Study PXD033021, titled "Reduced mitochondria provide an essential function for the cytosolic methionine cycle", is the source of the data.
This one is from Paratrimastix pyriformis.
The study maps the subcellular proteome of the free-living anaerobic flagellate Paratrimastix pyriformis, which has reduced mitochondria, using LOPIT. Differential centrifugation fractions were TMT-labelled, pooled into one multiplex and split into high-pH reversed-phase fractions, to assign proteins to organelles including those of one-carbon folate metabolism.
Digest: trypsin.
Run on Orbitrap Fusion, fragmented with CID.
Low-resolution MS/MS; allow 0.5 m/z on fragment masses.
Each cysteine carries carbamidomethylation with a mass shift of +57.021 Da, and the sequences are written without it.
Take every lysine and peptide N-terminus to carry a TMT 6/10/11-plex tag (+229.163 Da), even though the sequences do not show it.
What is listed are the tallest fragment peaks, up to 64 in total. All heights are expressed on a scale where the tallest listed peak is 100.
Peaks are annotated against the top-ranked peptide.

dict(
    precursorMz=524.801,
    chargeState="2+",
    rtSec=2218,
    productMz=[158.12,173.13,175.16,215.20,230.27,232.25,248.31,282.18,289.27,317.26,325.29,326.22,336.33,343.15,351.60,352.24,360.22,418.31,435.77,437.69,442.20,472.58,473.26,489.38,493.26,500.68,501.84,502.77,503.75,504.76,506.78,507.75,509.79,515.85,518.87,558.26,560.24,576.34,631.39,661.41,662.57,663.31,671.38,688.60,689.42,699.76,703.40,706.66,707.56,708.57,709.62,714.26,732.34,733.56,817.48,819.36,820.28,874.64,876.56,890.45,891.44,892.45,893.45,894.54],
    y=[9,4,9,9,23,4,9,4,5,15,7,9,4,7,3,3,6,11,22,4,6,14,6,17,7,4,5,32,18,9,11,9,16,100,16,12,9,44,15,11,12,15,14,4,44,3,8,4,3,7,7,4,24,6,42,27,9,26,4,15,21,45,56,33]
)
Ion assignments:
y(1)	175.16
y(2)	232.25
y(3)	360.22
y(4)	473.26
y(5)	560.24
y(6)	631.39
y(7)	732.34
b(1)	317.26
b(2)	418.31
b(3)	489.38
b(4)	576.34
b(5)	689.42
b(6)	817.48
b(7)	874.64
y(1)-NH3	158.12
y(2)-NH3	215.20
y(3)-NH3	343.15
b(4)-H2O	558.26
b(5)-H2O	671.38
a(1)	289.27
a(5)	661.41
precursor-H2O++	515.85
Best candidate: STASIQGR
ID confidence: 99%
Modifications: only the fixed ones
Chemical formula: C40[13C]4H78N13[15N]O15
Cleavages seen: 7 of 7
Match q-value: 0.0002
Protein: NAD+ synthase (PAPYR_668, A0ABQ8UYM3)
Position in protein: 87-94
Neutral mass: 1047.587 Da